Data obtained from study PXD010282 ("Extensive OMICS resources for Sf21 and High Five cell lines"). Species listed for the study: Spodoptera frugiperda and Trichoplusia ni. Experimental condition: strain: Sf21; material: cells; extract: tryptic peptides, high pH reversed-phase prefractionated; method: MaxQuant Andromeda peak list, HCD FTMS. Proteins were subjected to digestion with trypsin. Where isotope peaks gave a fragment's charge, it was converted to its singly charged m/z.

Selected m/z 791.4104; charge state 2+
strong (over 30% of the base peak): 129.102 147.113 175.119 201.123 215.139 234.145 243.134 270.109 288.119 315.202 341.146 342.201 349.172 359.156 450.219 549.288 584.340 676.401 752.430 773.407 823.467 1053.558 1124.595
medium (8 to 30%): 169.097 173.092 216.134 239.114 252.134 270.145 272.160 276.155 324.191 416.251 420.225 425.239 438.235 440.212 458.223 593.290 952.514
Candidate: ADTAVATEAPAPATPAK
Conf.: 0.99
Competing matches: n/a
Precursor mass error: +1.0 ppm
Share of listed intensity explained: 59%
Bonds covered: 11 of 16
Observed mass: 1580.806 Da
Order not fixed by the main ion series: A1-T3, P10-A11, P12-A13, P15-A16
Ions assigned:
y(1)-H2O	129.102
y(1)	147.113
internal AP	169.097
internal TA	173.092
y(2)-NH3	201.123
internal PAT-H2O	252.134
b(3)-H2O	270.109
internal PAT	270.145
internal TAV	272.160
b(3)	288.119
y(3)	315.202
b(4)-H2O	341.146
b(4)	359.156
y(4)	416.251
internal PAPAT	438.235
b(5)-H2O	440.212
b(5)	458.223
y(6)	584.340
y(8)	752.430
y(9)	823.467
y(10)	952.514
y(11)	1053.558
y(12)	1124.595